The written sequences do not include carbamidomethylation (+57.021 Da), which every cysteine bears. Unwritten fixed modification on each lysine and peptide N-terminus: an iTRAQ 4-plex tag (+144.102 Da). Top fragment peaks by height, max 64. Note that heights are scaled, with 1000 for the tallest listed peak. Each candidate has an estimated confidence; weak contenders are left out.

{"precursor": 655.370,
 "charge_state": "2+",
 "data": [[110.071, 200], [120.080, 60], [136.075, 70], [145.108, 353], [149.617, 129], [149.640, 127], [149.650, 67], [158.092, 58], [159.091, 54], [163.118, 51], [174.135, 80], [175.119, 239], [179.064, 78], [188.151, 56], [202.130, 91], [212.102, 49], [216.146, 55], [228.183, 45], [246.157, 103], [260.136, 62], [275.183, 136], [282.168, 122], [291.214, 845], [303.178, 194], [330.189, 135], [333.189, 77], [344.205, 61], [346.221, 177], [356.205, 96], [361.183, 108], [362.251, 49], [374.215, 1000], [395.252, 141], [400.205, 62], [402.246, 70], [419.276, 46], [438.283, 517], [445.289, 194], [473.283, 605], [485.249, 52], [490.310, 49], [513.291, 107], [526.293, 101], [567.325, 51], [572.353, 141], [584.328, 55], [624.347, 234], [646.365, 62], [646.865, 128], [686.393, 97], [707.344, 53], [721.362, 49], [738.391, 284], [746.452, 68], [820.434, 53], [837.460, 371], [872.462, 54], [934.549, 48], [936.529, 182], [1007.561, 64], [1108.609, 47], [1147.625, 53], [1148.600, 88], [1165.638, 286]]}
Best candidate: GTAVVNGEFK
Confidence in the match: 99%
Modified residues: only the fixed ones | Monoisotopic mass: 1308.7281 Da | Share of listed intensity explained: 65% | Backbone bonds with an ion: 9 of 9 | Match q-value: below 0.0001 | Measured neutral mass: 1308.725 Da
What each peak is: 120.080 -> imm(F), 145.108 -> whole tag, 174.135 -> a1, 202.130 -> b1, 275.183 -> a2, 291.214 -> y1, 303.178 -> b2, 346.221 -> a3, 356.205 -> b3-H2O, 361.183 -> y5-NH3²⁺, 374.215 -> b3, 438.283 -> y2, 445.289 -> a4, 473.283 -> b4, 567.325 -> y3, 572.353 -> b5, 624.347 -> y4, 646.365 -> parent-H2O²⁺, 686.393 -> b6, 721.362 -> y5-NH3, 738.391 -> y5, 820.434 -> y6-NH3, 837.460 -> y6, 872.462 -> b8, 936.529 -> y7, 1007.561 -> y8, 1108.609 -> y9

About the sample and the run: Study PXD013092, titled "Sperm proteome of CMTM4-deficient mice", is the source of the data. The sample under study is from Mus musculus. Sample details: material: sperm; itraq mix: Cmtm4 knockout and wild type. The digesting enzyme was trypsin. Acquisition instrument: Q Exactive.